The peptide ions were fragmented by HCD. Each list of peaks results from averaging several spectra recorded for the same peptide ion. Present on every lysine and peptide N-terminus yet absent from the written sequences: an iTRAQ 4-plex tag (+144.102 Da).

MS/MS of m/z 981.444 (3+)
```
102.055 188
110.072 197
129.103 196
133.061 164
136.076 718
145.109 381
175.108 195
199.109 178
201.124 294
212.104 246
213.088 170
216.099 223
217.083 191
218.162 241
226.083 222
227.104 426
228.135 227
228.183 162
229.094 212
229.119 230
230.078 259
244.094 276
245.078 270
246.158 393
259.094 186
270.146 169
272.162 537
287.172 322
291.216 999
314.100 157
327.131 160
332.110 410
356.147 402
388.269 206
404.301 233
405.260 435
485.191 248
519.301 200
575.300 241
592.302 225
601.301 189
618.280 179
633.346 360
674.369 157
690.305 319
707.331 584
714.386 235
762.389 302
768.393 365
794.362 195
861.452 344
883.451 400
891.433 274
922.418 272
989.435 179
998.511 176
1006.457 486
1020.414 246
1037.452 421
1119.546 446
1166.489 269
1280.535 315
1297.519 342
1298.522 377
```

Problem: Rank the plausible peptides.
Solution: FWNDSQDENVTDDILDEENNNK
How sure: almost certain
Not ruled out: none

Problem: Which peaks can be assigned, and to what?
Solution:
mz,ion
291.22,y1
707.33,b4
1006.46,y7
1119.55,y8
405.26,y2
1037.45,b7
332.11,internal-TDD
145.11,cleaved tag
633.35,y4
690.31,b4-NH3
1280.54,b9
762.39,y5
891.43,y6
922.42,b6
1166.49,b8
1020.41,b7-NH3
592.30,b3
519.30,y3
794.36,b5
102.06,E immonium
989.44,y7-NH3
314.10,internal-TDD-H2O

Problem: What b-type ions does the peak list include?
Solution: b3, b4, b5, b6, b7, b8 and b9.

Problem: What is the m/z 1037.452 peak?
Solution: Peak m/z 1037.452 -> b7: the first 7 residues (FWNDSQD), charge 1+.

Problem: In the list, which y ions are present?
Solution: y1, y2, y3, y4, y5, y6, y7 and y8.